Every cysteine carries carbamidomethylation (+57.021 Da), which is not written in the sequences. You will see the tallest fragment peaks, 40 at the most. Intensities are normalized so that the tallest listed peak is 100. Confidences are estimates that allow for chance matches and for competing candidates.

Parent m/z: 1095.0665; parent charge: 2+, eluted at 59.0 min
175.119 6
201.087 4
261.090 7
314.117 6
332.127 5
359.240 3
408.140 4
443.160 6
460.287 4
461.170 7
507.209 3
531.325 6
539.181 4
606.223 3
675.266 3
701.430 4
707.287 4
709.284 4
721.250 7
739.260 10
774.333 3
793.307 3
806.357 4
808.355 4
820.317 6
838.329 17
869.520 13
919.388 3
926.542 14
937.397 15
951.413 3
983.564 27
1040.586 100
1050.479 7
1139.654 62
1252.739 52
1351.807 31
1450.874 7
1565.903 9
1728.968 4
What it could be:
* EAMEYDVVIVGGGPAGLATAIR - 0.99
Elemental formula: C96H157N25O31S | Mass error: -0.6 ppm | Bonds covered: 17 of 21 | Source protein: Electron transfer flavoprotein-ubiquinone oxidoreductase (fixC, Q0KC07) | Position in protein: 14-35 | Taxon: Cupriavidus necator
What each peak is: 175.119 -> y1; 359.240 -> y3; 460.287 -> y4; 531.325 -> y5; 701.430 -> y7; 869.520 -> y9; 926.542 -> y10; 983.564 -> y11; 1040.586 -> y12; 1139.654 -> y13; 1252.739 -> y14; 1351.807 -> y15; 1450.874 -> y16; 1565.903 -> y17; 1728.968 -> y18; 201.087 -> b2; 332.127 -> b3; 461.170 -> b4; 739.260 -> b6; 838.329 -> b7; 937.397 -> b8; 1050.479 -> b9; 314.117 -> b3-H2O; 443.160 -> b4-H2O; 606.223 -> b5-H2O; 721.250 -> b6-H2O; 820.317 -> b7-H2O; 919.388 -> b8-H2O; 261.090 -> int ME; 408.140 -> int EYD; 507.209 -> int EYDV; 539.181 -> int MEYD

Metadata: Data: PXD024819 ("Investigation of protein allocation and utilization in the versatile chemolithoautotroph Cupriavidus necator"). Species of origin: Cupriavidus necator H16. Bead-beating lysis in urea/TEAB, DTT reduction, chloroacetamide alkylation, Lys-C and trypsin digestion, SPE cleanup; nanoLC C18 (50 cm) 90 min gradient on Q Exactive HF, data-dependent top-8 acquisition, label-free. Recorded for this sample: strain: H16 (DSM 428); genome: GCA_000009285.2; material: whole cells; setting: chemostat steady state; medium: minimal medium, ammonium limitation (fructose carbon source); dilution rate: 0.25 per hour. The peptides result from digestion with trypsin. The instrument in this experiment was Q Exactive HF; ions were fragmented by HCD.